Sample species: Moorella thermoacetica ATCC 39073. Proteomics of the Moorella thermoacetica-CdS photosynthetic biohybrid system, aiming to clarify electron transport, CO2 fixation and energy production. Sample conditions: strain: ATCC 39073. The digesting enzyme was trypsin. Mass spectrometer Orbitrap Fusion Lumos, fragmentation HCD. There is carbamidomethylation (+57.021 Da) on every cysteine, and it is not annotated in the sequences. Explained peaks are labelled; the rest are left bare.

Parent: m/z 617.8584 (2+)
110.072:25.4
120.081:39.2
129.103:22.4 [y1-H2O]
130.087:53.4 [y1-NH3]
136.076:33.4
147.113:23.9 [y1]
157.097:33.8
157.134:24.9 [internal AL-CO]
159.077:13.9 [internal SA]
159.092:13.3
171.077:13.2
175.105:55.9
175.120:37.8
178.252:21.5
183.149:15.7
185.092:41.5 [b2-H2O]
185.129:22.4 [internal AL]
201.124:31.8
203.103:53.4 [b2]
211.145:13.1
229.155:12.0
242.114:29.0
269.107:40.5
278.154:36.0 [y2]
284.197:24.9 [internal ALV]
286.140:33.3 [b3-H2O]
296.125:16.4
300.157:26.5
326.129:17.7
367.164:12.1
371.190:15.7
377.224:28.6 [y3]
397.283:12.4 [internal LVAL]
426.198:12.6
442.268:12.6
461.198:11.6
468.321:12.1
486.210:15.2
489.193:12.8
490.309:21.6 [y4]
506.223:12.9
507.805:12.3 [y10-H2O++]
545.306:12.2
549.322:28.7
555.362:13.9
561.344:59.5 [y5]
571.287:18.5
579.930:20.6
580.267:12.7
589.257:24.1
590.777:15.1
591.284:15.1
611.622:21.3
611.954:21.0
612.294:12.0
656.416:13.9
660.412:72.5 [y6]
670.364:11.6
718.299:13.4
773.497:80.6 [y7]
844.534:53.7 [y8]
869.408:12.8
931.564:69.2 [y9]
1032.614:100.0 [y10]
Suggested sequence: TTTSALVALVMK [confident, 99%]
PTMs: none
Intensity explained: 50%
Bonds covered: 10 of 11
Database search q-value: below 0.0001